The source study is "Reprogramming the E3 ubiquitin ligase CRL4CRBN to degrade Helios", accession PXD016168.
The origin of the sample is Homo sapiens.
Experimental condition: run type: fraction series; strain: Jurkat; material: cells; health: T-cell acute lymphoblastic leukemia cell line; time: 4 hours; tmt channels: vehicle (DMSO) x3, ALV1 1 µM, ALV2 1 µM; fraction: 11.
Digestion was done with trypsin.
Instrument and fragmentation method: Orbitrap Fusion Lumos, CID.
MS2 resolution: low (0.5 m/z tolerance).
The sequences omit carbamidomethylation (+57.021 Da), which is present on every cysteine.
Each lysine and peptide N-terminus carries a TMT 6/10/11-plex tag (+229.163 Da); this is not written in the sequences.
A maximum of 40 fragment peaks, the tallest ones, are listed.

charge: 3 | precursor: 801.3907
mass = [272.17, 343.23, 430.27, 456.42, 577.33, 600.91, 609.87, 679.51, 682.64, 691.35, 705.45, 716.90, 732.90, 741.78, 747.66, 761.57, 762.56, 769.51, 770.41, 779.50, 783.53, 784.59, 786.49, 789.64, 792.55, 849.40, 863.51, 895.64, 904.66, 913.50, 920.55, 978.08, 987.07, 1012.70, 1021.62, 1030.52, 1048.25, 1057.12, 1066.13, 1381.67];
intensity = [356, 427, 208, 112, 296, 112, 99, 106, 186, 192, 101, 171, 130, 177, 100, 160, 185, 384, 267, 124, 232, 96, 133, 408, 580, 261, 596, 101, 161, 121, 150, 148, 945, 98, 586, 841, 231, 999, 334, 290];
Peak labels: 272.17 -> y2 +PR, 343.23 -> y3 +A, 430.27 -> y4 +S, 577.33 -> y5 +F, 705.45 -> y6 +Q, 792.55 -> y7 +S, 920.55 -> y8 +Q, 1021.62 -> y9 +T, 762.56 -> b5, 863.51 -> b6 +T, 609.87 -> b10++, 1381.67 -> b11 +Y, 691.35 -> b11++, 741.78 -> b12++ +T, 849.40 -> b14++ +QS, 913.50 -> b15++ +Q, 987.07 -> b16++ +F, 1030.52 -> b17++ +S, 1066.13 -> b18++ +A, 761.57 -> y14-H2O++, 600.91 -> b10-H2O++, 682.64 -> b11-H2O++, 732.90 -> b12-H2O++, 904.66 -> b15-H2O++, 978.08 -> b16-H2O++, 1057.12 -> b18-H2O++
What it could be:
#1 PSFSNTPNSGYTQSQFSAPR	99%
Modifications: only the fixed ones | Elemental formula: C102[13C]4H157N28[15N]O35 | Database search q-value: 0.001 | Protein's organism: Homo sapiens